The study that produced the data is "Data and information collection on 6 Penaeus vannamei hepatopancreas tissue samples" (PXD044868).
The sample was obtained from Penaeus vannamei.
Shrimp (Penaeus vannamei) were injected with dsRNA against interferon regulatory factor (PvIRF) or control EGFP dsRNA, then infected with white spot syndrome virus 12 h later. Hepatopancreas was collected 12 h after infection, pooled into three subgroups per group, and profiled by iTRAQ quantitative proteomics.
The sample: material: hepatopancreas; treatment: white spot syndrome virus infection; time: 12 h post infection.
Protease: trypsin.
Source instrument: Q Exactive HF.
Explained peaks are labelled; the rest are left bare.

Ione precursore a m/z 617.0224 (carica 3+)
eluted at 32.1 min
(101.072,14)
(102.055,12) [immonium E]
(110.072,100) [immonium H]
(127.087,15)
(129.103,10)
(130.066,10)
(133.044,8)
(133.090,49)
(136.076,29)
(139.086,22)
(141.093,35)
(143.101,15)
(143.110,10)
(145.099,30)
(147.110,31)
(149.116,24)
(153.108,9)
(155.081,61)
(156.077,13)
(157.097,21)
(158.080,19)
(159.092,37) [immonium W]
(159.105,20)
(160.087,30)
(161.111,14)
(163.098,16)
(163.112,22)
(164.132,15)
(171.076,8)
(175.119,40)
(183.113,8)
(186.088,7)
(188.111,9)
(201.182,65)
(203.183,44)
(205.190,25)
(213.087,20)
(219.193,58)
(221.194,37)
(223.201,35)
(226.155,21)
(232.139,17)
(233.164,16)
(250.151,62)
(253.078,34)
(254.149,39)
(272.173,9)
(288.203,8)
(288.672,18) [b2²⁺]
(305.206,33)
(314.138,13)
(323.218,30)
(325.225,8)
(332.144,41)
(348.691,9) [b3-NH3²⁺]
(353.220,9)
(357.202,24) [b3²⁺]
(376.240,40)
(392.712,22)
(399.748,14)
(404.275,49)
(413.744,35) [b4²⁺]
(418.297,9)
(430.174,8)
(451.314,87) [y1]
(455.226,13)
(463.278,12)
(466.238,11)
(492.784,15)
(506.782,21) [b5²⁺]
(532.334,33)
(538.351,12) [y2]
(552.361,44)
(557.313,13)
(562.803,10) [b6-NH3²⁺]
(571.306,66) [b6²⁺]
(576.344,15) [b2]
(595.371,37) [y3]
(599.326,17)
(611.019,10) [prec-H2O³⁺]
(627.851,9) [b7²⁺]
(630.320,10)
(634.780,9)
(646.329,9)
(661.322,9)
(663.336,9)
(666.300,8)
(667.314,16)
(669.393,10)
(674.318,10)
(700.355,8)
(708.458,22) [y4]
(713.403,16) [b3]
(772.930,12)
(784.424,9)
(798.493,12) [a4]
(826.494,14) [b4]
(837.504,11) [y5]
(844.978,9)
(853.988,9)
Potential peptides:
1. (itraq8)-RDHLWELGSK(itraq8) (99%)
Formula: C69[13C]14H133N23[15N]2O22
Theoretical neutral mass: 1848.0467 Da
Error: -0.7 ppm
Backbone bonds with an ion: 8 of 9
From protein: Ligatin (C7M84_025542, A0A3R7QX09)
Protein's organism: Penaeus vannamei
Neutral mass: 1848.045 Da